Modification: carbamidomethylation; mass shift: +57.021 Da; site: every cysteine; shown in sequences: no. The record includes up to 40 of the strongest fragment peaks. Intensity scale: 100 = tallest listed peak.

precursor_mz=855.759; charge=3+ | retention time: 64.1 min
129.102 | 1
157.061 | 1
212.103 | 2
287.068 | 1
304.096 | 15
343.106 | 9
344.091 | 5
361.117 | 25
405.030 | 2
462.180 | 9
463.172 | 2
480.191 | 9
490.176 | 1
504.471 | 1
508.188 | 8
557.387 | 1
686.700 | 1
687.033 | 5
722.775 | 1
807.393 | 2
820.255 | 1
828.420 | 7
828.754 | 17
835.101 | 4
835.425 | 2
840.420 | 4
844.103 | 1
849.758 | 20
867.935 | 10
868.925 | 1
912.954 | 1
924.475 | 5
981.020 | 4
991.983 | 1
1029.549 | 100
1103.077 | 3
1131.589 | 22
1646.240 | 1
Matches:
1. [Carbamyl]-Q[Deamidated]MGFPLIYVEAEQVEDDRLLR - 90%
Modifications: carbamylation on the N-terminus and deamidation on Q1
Formula: C113H177N29O37S
Monoisotopic mass: 2564.2581 Da
Explained intensity: 78%
Protein match: Puromycin-sensitive aminopeptidase (NPEPPS, P55786)
Location: 500-520
Protein's organism: Homo sapiens
Order taken from the database: Q1-M2, Y8-D17, R18-R21
Fragment matches:
  287.068 b2-NH3
  304.096 b2
  343.106 b3-H2O
  344.091 b3-NH3
  361.117 b3
  480.191 a4
  490.176 b4-H2O
  508.188 b4
  557.387 y4
  849.758 precursor-H2O+++
  867.935 y14++
  924.475 y15++
  981.020 y16++
  1029.549 y17++
  1103.077 y18++
  1131.589 y19++

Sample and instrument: The sample comes from Homo sapiens. Enzyme used for proteolysis: trypsin. Ions fragmented via HCD.